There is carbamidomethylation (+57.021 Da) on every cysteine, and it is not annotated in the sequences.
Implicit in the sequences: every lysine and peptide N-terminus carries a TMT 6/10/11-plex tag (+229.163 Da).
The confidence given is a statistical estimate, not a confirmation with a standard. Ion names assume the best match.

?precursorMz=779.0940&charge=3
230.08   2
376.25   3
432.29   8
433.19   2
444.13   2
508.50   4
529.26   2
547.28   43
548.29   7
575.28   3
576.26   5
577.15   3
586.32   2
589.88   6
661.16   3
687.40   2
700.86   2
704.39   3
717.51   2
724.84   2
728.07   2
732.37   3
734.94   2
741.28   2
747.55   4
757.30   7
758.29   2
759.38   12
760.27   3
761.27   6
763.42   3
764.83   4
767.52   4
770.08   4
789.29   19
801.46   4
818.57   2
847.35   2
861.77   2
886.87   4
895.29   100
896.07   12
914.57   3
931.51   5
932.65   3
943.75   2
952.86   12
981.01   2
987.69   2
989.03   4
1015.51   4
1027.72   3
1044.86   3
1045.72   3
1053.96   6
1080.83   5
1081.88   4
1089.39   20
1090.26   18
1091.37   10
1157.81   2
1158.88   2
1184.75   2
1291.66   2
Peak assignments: y1 at 376.25 | y5 at 818.57 | y8 at 1157.81 | y9++ at 661.16 | y11++ at 789.29 | y13++ at 895.29 | y14++ at 952.86 | b2 at 432.29 | b3 at 547.28 | b5 at 759.38 | b7 at 1015.51 | b8++ at 589.88 | b9 at 1291.66 | y6-NH3 at 914.57 | y7-NH3 at 1027.72 | b5-H2O at 741.28 | b2 isotope at 433.19 | b3 isotope at 548.29 | b5 isotope at 760.27
Leading candidate: SDDPDQQYLILNTARK [99%]
Monoisotopic mass: 2334.2585 Da | Mass error: +0.7 ppm | Explained intensity: 56% | Bond coverage: 8 of 15 | Protein match: Vacuolar protein sorting-associated protein 35 (Vps35, Q9EQH3) | Location: 500-515 | Species: Mus musculus | Observed mass: 2334.260 Da | Residues whose order the peaks leave open: S1-D2, P4-D5, N12-R15

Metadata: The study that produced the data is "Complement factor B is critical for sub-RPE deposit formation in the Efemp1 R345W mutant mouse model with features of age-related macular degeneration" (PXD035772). The sample derives from Mus musculus. The enzyme used for digestion was trypsin. The fragmentation method was CID, and the measurements were made on Orbitrap Fusion Lumos. Fragment m/z values are accurate only to about 0.5.